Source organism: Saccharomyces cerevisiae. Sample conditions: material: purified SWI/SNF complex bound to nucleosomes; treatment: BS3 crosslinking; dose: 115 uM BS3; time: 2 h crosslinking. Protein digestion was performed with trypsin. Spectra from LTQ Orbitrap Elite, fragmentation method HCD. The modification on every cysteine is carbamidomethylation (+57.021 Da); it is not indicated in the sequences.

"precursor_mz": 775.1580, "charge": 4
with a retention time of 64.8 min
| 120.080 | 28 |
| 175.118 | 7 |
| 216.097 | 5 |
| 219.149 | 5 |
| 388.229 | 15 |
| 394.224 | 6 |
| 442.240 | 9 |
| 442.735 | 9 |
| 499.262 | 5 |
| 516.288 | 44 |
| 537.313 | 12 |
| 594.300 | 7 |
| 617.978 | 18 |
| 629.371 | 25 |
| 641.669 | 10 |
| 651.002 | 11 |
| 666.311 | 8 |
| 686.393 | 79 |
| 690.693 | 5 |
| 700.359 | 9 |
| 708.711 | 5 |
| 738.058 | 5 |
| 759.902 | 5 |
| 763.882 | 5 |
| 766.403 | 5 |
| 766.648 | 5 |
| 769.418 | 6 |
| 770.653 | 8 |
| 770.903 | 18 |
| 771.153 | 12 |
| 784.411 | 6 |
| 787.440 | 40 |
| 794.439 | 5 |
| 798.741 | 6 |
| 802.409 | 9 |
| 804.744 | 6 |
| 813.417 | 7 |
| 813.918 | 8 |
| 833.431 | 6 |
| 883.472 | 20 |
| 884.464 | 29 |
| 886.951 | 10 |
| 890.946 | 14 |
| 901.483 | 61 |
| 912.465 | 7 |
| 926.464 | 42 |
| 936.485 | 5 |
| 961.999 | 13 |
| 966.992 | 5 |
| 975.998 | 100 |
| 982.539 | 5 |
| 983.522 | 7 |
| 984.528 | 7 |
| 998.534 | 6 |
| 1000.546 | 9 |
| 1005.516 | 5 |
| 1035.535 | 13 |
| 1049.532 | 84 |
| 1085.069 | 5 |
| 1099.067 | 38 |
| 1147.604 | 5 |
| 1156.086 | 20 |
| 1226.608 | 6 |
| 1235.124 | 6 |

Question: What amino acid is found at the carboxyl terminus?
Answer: R, that is, arginine.

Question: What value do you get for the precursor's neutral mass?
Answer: That works out to 3096.603 Da: (m/z − 1.00728) × 4.

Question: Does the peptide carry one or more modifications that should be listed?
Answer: Yes, it bears cyclisation to pyroglutamate on the N-terminus.

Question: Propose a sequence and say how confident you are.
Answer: (-17.03)-QLTPNEIKELEHLHDAVFVNTGLQNVR
Assignment confidence: very strong

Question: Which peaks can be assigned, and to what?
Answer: 175.118 = y(1), 388.229 = y(3), 516.288 = y(4), 629.371 = y(5), 686.393 = y(6), 787.440 = y(7), 394.224 = y(7)++, 901.483 = y(8), 1000.546 = y(9), 666.311 = b(6), 833.431 = b(14)++, 890.946 = b(15)++, 594.300 = b(15)+++, 926.464 = b(16)++, 617.978 = b(16)+++, 975.998 = b(17)++, 651.002 = b(17)+++, 1049.532 = b(18)++, 1099.067 = b(19)++, 1156.086 = b(20)++, 804.744 = b(21)+++, 1235.124 = b(22)++, 499.262 = y(4)-NH3, 883.472 = y(8)-H2O, 884.464 = y(8)-NH3, 442.240 = y(8)-H2O++, 442.735 = y(8)-NH3++, 982.539 = y(9)-H2O, 983.522 = y(9)-NH3, 966.992 = b(17)-H2O++, 1226.608 = b(22)-NH3++, 770.653 = p-H2O++++, 770.903 = p-NH3++++, 216.097 = internal NT, 120.080 = immonium F, 771.153 = p-NH3++++ 13C, 984.528 = y(9)-NH3 13C

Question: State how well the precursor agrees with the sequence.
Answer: By calculation the m/z is 775.1571, which means an error of +1.2 ppm.

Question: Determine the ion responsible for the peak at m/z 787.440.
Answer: m/z 787.440 corresponds to y(7), i.e. the last 7 residues (TGLQNVR), charge 1+.

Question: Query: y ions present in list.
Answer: y1, y3, y4, y5, y6, y7, y8 and y9.

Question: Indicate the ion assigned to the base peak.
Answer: The ion b(17)++ gives the peak at m/z 975.998; it corresponds to the first 17 residues (QLTPNEIKELEHLHDAV), charge 2+.